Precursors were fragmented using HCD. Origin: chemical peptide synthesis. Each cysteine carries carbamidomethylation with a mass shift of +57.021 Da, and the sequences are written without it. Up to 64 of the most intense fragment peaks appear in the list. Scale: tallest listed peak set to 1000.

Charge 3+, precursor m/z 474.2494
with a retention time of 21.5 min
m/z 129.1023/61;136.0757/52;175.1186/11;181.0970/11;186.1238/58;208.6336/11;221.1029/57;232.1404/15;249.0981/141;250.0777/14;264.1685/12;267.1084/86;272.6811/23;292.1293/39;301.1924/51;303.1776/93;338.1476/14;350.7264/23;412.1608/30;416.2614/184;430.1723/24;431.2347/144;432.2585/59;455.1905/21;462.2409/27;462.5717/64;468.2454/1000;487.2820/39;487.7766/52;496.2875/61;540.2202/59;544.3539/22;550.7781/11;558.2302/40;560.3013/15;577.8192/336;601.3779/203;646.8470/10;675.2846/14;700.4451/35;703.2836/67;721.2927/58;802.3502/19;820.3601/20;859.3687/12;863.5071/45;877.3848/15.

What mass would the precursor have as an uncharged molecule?
1419.726 Da, found by subtracting 1.00728 from the m/z and multiplying the difference by 3.

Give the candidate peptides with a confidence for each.
EHYQYVGKLAGR
Assignment confidence: 99%

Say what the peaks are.
imm Y	136.0757
y1+	175.1186
int. GK	186.1238
y4++	208.6336
y2+	232.1404
b2-H2O+	249.0981
y5-NH3++	264.1685
b2+	267.1084
y5++	272.6811
int. YQ	292.1293
y6++	301.1924
y3+	303.1776
y7++	350.7264
b3-H2O+	412.1608
y4+	416.2614
b3+	430.1723
y11+++	431.2347
y8++	432.2585
int. YQY	455.1905
precursor-H2O+++	468.2454
y9-NH3++	487.7766
y9++	496.2875
b4-H2O+	540.2202
y5+	544.3539
b9-H2O++	550.7781
b4+	558.2302
y10++	577.8192
y6+	601.3779
y7+	700.4451
b5-H2O+	703.2836
b5+	721.2927
b6-H2O+	802.3502
b6+	820.3601
b7-H2O+	859.3687
y8+	863.5071
b7+	877.3848